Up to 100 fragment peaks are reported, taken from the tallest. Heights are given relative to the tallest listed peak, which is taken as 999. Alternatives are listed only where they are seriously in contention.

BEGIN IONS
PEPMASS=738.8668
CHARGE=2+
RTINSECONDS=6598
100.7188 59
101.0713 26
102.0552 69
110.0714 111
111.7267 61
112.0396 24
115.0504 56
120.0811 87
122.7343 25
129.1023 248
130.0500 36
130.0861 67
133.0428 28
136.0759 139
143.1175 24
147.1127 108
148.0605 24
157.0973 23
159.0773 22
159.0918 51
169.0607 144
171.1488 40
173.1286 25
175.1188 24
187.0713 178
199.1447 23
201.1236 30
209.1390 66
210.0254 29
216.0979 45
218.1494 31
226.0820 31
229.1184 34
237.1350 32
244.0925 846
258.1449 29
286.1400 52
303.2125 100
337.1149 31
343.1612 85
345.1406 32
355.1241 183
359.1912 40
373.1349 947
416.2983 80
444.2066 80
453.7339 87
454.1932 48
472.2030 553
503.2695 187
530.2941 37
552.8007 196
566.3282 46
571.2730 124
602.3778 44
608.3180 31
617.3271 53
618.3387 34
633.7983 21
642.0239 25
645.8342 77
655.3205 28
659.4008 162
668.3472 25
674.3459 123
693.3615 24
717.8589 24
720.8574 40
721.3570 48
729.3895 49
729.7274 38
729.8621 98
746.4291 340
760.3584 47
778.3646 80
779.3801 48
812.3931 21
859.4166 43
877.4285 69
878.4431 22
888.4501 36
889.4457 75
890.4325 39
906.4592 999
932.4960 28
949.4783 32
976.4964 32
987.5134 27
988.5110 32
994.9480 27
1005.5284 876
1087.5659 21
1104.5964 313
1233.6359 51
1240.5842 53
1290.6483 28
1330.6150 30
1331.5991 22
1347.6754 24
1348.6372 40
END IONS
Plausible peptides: {"[Acetyl]-SGGEVVC[Carbamidomethyl]SGWLRK": "99%"}
Mods: acetylation on the N-terminus and carbamidomethylation on C7
Chemical formula: C63H101N19O20S
Calculated mass: 1475.7191 Da
Precursor mass error: -0.0 ppm
Matched intensity: 81%
Protein match: GRB2-associated-binding protein 1 (GAB1, Q13480)
Protein positions: 2-14
Species: Homo sapiens
Measured neutral mass: 1475.719 Da
Interpreted peaks:
m/z 102.0552: a1
m/z 115.0504: internal GG
m/z 129.1023: y1-H2O
m/z 130.0500: b1
m/z 130.0861: y1-NH3
m/z 133.0428: imm(C(cam))
m/z 147.1127: y1
m/z 159.0773: a2
m/z 159.0918: imm(W)
m/z 169.0607: b2-H2O
m/z 171.1488: internal VV-CO
m/z 187.0713: b2
m/z 199.1447: internal VV
m/z 201.1236: internal EV-CO
m/z 216.0979: a3
m/z 226.0820: b3-H2O
m/z 229.1184: internal EV
m/z 244.0925: b3
m/z 286.1400: internal GEV
m/z 303.2125: y2
m/z 343.1612: internal GGEV
m/z 345.1406: a4
m/z 355.1241: b4-H2O
m/z 373.1349: b4
m/z 416.2983: y3
m/z 444.2066: a5
m/z 453.7339: y7²⁺
m/z 454.1932: b5-H2O
m/z 472.2030: b5
m/z 503.2695: y8²⁺
m/z 552.8007: y9²⁺
m/z 571.2730: b6
m/z 602.3778: y4
m/z 608.3180: y10-H2O²⁺
m/z 617.3271: y10²⁺
m/z 645.8342: y11²⁺
m/z 659.4008: y5
m/z 674.3459: y12²⁺
m/z 729.8621: p-H2O²⁺
m/z 746.4291: y6
m/z 888.4501: y7-H2O
m/z 889.4457: y7-NH3
m/z 906.4592: y7
m/z 987.5134: y8-H2O
m/z 988.5110: y8-NH3
m/z 1005.5284: y8
m/z 1087.5659: y9-NH3
m/z 1104.5964: y9
m/z 1233.6359: y10
m/z 1290.6483: y11
m/z 1330.6150: b12
m/z 1347.6754: y12

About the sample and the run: The sample was prepared from Homo sapiens. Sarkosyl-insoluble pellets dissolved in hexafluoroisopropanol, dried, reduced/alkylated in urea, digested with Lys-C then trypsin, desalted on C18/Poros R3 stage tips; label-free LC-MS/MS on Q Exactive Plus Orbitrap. Conditions of this sample: material: brain; extract: sarkosyl-insoluble fraction; clinical group: Parkinson's disease; method: label-free LC-MS/MS, Q Exactive Plus. Proteolytic enzyme: trypsin. The fragmentation method was HCD.